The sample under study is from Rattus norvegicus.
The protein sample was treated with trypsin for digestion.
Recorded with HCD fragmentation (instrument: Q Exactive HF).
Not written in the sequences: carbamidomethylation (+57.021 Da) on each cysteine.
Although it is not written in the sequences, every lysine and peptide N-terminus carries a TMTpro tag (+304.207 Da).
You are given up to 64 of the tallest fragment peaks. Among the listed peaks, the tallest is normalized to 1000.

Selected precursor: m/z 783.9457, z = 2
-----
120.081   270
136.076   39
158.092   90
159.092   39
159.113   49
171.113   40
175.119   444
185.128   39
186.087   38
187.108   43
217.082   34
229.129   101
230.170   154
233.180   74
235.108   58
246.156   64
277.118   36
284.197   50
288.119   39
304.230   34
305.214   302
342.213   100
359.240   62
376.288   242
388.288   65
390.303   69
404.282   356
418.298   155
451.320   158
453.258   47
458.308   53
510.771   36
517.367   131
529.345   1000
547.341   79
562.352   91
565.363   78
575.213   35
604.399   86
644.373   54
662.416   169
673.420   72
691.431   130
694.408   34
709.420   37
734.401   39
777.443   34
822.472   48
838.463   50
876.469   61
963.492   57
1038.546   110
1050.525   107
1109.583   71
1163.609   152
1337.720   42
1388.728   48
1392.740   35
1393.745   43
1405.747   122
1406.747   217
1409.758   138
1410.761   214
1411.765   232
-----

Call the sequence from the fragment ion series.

Precursor at m/z 783.9457 and 2+, hence neutral mass 1565.877 Da.

Reading the y ions from the C-terminus, with water plus a proton (19.018) as the start:
y1 175.119: +156.101 = R
y2 246.156: +71.037 = A
y3 359.240: +113.084 = L/I
y4 458.308: +99.068 = V
y5 529.345: +71.037 = A
y6 644.373: +115.028 = D
y8 876.469: +232.096 = maybe M + T; order not shown
y9 963.492: +87.023 = S
y10 1050.525: +87.033 = S
y11 1163.609: +113.084 = L/I
Last y -> MH+ (whole peptide): 403.28 = V with the terminal +304.21

b series (read from the N-terminus; start 1.007, a proton):
b1 404.282: +403.275 = V with the terminal +304.21
b2 517.367: +113.085 = L/I
b3 604.399: +87.032 = S
b4 691.431: +87.032 = S
b5 822.472: +131.041 = M
b7 1038.546: +216.074 = maybe D + T, or E + S; order not shown
b8 1109.583: +71.037 = A

Between the cleavages of b 822.472 and y 644.373, by the precursor mass: 101.05 = T

The matching sequence is VLSSMTDAVLAR, which has a calculated mass of 1565.877 Da. The ladders do not distinguish L from I.

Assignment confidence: very high
Peak assignments:
y1	175.119
y2	246.156
y3	359.240
y4	458.308
y5	529.345
y6	644.373
y8	876.469
y9	963.492
y10	1050.525
y11	1163.609
b1	404.282
b2	517.367
b3	604.399
b4	691.431
b5	822.472
b7	1038.546
b8	1109.583
y1-NH3	158.092
y2-NH3	229.129
y3-NH3	342.213
b4-H2O	673.420
a1	376.288
internal AV	171.113
internal LA	185.128
internal TD	217.082
internal AVL	284.197
internal TDA	288.119
cleaved tag	305.214